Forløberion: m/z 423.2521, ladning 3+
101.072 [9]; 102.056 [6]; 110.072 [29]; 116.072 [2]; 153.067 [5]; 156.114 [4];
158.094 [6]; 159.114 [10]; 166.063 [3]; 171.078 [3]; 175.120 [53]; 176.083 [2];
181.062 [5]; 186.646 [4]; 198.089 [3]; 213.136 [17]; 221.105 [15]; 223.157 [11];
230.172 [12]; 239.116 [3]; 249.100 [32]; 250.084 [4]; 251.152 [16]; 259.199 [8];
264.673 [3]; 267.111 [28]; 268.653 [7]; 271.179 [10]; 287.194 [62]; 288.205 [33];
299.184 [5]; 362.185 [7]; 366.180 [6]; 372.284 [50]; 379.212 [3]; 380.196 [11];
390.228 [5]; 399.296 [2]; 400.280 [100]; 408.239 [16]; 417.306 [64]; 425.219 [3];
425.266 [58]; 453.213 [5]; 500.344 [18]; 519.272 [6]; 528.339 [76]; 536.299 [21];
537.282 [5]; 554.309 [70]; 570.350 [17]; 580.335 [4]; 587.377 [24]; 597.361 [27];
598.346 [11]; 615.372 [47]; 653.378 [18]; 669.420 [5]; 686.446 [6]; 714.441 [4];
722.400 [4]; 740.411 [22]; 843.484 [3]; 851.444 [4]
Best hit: [TMT6plex]-GLQSVEHLR
Reliability: 0.99
Other contenders: -
Mods: a TMT 6/10/11-plex tag on the N-terminus | Precursor mass error: +7.7 ppm | Bonds covered: 8 of 8 | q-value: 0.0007 | Organism: Desulfitobacterium hafniense | Measured neutral mass: 1266.734 Da
Annotation:
- Q immonium, 101.072
- E immonium, 102.056
- H immonium, 110.072
- y(1)-NH3, 158.094
- y(1), 175.120
- y(3) 2+, 213.136
- HL-CO internal, 223.157
- tag ion, 230.172
- EH-CO internal, 239.116
- EH-H2O internal, 249.100
- HL internal, 251.152
- a(1), 259.199
- EH internal, 267.111
- y(4)-H2O 2+, 268.653
- y(2)-NH3, 271.179
- b(1), 287.194
- y(2), 288.205
- EHL-H2O internal, 362.185
- VEH internal, 366.180
- a(2), 372.284
- EHL internal, 380.196
- b(2), 400.280
- y(3)-NH3, 408.239
- y(3), 425.266
- SVEH internal, 453.213
- a(3), 500.344
- b(3), 528.339
- y(4)-H2O, 536.299
- y(4)-NH3, 537.282
- y(4), 554.309
- a(4), 587.377
- b(4)-H2O, 597.361
- b(4)-NH3, 598.346
- b(4), 615.372
- y(5), 653.378
- a(5), 686.446
- b(5), 714.441
- y(6)-H2O, 722.400
- y(6), 740.411
- b(6), 843.484
- y(7)-NH3, 851.444

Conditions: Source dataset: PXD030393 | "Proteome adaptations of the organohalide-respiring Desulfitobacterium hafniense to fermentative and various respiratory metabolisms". Sample species: Desulfitobacterium hafniense DCB-2. The sample: strain: DCB-2; material: cells; extract: OFF-Gel peptide fraction; fraction: 10. Enzyme: trypsin. Run on Orbitrap Fusion Lumos, fragmented with HCD.